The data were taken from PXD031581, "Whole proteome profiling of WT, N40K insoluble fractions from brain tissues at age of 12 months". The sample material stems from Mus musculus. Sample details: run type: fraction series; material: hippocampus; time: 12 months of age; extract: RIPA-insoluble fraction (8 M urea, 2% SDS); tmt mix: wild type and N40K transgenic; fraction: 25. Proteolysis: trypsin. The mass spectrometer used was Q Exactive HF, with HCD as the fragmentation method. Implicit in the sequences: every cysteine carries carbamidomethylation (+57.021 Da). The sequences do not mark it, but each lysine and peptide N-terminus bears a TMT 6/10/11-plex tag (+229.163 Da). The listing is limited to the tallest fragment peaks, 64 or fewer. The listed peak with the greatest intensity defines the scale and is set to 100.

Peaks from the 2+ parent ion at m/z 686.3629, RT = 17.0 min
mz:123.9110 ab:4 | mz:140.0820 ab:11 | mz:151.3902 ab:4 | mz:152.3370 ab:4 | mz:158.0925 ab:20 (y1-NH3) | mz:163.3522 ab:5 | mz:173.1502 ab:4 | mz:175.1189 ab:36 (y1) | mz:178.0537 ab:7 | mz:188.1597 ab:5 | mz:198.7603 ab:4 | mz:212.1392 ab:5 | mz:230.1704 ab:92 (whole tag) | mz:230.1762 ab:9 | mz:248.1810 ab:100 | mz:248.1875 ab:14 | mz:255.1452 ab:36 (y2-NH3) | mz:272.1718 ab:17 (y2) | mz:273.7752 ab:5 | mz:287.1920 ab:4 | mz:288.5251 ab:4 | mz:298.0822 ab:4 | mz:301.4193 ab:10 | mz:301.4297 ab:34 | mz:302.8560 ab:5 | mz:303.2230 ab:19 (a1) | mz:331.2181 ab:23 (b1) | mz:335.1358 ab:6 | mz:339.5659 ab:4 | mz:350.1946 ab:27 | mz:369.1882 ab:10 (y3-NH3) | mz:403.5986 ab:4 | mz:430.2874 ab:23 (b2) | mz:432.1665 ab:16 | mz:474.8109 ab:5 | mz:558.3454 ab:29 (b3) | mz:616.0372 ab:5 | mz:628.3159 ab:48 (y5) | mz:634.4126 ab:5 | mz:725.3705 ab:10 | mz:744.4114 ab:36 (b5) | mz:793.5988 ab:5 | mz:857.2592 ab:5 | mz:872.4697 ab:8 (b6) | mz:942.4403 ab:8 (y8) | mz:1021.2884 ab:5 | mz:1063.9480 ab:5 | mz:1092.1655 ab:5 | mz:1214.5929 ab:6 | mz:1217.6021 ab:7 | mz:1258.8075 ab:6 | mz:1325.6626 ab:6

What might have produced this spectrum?
TVQADQNNPR
Conf.: 99%

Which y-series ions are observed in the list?
y1, y2, y5 and y8.

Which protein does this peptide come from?
Large ribosomal subunit protein mL65 (Mrps30, Q9D0G0), residues 374 to 383.

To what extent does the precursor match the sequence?
Against the calculated m/z of 686.3625, the error is +0.5 ppm.

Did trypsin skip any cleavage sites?
No missed sites.